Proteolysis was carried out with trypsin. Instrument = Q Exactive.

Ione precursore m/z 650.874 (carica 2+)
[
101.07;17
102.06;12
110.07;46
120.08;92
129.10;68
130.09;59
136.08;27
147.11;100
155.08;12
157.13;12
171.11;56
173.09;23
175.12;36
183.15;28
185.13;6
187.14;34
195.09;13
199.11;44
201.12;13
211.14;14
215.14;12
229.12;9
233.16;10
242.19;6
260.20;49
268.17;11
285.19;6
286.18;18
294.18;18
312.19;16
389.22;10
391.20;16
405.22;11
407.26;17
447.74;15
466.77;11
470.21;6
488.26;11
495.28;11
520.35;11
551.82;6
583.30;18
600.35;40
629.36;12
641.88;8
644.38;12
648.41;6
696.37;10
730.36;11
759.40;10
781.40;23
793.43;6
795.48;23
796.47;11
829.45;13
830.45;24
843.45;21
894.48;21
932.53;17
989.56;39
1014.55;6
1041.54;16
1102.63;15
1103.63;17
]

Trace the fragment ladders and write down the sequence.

At charge 2+, a precursor m/z of 650.874 gives a neutral mass of 1299.733 Da.

y fragments, read from the C-terminus, starting with one water and one proton (19.018):
y1 147.11: +128.09 = K
y2 260.20: +113.09 = L/I
y3 407.26: +147.06 = F
y4 520.35: +113.09 = L/I
y5 648.41: +128.06 = Q
y6 795.48: +147.07 = F
y7 932.53: +137.05 = H
y8 989.56: +57.03 = G
y9 1102.63: +113.07 = L/I
Delta mass, final y ion to intact peptide (MH+): 198.11 = a gap consistent with P + T

Series: b; read from: N-terminus; start: a proton (1.007):
b2 199.11: +198.10 = a gap consistent with P + T
b3 312.19: +113.08 = L/I
b(n) 781.40: +469.21 = a stretch that the mass alone does not identify
b(n) 894.48: +113.08 = L/I
b(n) 1041.54: +147.06 = F
The last b ion falls 241.19 short of MH+ minus water, which corresponds to a gap consistent with K + L/I

Partial sequence: <gap 198.10>LGHFQLFLK. L stands for leucine or isoleucine, which have the same mass.

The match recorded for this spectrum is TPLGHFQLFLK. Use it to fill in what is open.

TP accounts for the 198.10 gap (calc. 198.100).
Whole peptide: calculated 1299.734 Da, measured 1299.733.

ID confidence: 99%
Labelled peaks: 101.07 (imm Q); 110.07 (imm H); 120.08 (imm F); 129.10 (y1-H2O); 130.09 (y1-NH3); 147.11 (y1); 171.11 (a2); 183.15 (int(PL-CO)); 195.09 (int(GH)); 199.11 (b2); 211.14 (int(PL)); 242.19 (y2-H2O); 260.20 (y2); 268.17 (int(PLG)); 294.18 (b3-H2O); 312.19 (b3); 389.22 (int(FQL)); 391.20 (b7++); 405.22 (int(PLGH)); 407.26 (y3); 447.74 (b8++); 466.77 (y7++); 470.21 (int(GHFQ)); 488.26 (b5-H2O); 495.28 (y8++); 520.35 (y4); 551.82 (y9++); 600.35 (y10++); 641.88 (prec-H2O++); 648.41 (y5); 781.40 (b7); 795.48 (y6); 894.48 (b8); 932.53 (y7); 989.56 (y8); 1041.54 (b9); 1102.63 (y9); 1103.63 (y9 isotope)